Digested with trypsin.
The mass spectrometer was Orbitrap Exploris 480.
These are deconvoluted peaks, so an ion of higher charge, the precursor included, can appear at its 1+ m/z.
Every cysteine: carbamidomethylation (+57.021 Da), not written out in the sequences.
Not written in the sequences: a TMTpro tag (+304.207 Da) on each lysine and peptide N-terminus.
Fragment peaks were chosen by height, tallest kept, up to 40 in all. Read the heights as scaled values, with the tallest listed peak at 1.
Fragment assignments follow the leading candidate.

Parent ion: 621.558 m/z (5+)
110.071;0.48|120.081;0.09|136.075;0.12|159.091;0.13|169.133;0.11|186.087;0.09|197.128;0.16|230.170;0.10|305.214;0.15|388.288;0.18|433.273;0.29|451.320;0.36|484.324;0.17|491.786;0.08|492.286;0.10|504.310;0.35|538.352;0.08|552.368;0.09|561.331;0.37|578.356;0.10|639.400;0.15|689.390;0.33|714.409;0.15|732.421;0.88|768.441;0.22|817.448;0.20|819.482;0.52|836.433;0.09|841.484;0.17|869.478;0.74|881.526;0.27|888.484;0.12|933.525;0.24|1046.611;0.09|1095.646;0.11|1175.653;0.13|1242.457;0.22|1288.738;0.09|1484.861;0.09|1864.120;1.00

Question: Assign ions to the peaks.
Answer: internal PDSK (732.421); y7 (819.482); immonium H (110.071); b3 (561.331); b2 (504.310); b4 (689.390); b1 (433.273); y8 (933.525); b5 (817.448); y4 (484.324); intact tag (305.214); y10 (1175.653); b6 (888.484); y11 (1288.738); y9 (1046.611); y13 (1484.861)

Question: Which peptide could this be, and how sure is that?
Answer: QAGQQAPDSKPVLELNPTHPLVR (near certain)

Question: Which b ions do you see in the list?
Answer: b1, b2, b3, b4, b5 and b6.